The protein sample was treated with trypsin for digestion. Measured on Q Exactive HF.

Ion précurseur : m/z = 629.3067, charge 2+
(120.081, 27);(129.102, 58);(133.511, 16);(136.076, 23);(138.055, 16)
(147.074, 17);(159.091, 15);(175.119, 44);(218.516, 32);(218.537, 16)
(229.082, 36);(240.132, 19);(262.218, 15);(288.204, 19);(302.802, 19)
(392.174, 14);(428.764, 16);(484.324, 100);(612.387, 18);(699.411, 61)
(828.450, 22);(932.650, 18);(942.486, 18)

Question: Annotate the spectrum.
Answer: y1+ (175.119) | y2+ (288.204) | y4+ (484.324) | y5+ (612.387) | y6+ (699.411) | y7+ (828.450) | y8+ (942.486) | b2+ (229.082)

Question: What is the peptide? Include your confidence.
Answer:
1. (ac)-ADSNESQPVLR: confident

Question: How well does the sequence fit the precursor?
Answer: Theoretical m/z 629.3071; mass error -0.7 ppm.

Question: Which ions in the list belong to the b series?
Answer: b2.

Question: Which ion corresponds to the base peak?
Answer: m/z 484.324 corresponds to y4+, i.e. the last 4 residues (PVLR), charge 1+.